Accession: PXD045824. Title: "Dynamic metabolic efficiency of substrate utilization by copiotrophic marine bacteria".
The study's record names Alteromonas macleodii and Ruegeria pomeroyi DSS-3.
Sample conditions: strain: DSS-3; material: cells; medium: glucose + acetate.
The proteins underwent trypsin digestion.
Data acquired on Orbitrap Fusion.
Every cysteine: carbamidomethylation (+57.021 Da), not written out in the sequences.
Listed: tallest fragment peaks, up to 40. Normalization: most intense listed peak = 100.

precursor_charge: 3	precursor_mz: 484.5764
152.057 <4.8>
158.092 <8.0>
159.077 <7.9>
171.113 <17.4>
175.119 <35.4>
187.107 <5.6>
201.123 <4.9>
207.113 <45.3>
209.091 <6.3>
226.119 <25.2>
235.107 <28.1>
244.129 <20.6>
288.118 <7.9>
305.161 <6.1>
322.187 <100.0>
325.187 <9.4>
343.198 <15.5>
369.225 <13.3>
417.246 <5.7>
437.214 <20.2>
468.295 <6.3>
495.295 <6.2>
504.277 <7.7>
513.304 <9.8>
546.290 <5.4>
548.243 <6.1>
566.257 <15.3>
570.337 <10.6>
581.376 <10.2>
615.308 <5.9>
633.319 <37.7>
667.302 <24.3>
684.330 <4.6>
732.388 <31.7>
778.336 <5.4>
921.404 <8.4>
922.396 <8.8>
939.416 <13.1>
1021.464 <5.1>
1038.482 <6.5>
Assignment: GLDKVSGQTEDFR
Match probability: 0.99
Close rivals: -
Modified residues: none
Elemental formula: C61H98N18O23
Monoisotopic mass: 1450.7052 Da
Bonds covered: 8 of 12
From protein: DUF2155 domain-containing protein (SPO1008, Q5LUP5)
Species: Ruegeria pomeroyi
Ions assigned:
152.057 <4.8> (n/a)
158.092 <8.0> (y1-NH3)
159.077 <7.9> (n/a)
171.113 <17.4> (b2)
175.119 <35.4> (y1)
187.107 <5.6> (internal-VS)
201.123 <4.9> (n/a)
207.113 <45.3> (n/a)
209.091 <6.3> (n/a)
226.119 <25.2> (n/a)
235.107 <28.1> (n/a)
244.129 <20.6> (internal-DK)
288.118 <7.9> (n/a)
305.161 <6.1> (y2-NH3)
322.187 <100.0> (y2)
325.187 <9.4> (n/a)
343.198 <15.5> (internal-DKV)
369.225 <13.3> (n/a)
417.246 <5.7> (n/a)
437.214 <20.2> (y3)
468.295 <6.3> (n/a)
495.295 <6.2> (b5-H2O)
504.277 <7.7> (n/a)
513.304 <9.8> (b5)
546.290 <5.4> (n/a)
548.243 <6.1> (y4-H2O)
566.257 <15.3> (y4)
570.337 <10.6> (n/a)
581.376 <10.2> (n/a)
615.308 <5.9> (n/a)
633.319 <37.7> (n/a)
667.302 <24.3> (y5)
684.330 <4.6> (n/a)
732.388 <31.7> (n/a)
778.336 <5.4> (y6-NH3)
921.404 <8.4> (y8-H2O)
922.396 <8.8> (y8-NH3)
939.416 <13.1> (y8)
1021.464 <5.1> (y9-NH3)
1038.482 <6.5> (y9)
Probably mixed in: AYVSELER, charge 2, m/z 483.75; its peaks: b2 235.107, y3 417.246, y4 546.290, y5 633.319, y6 732.388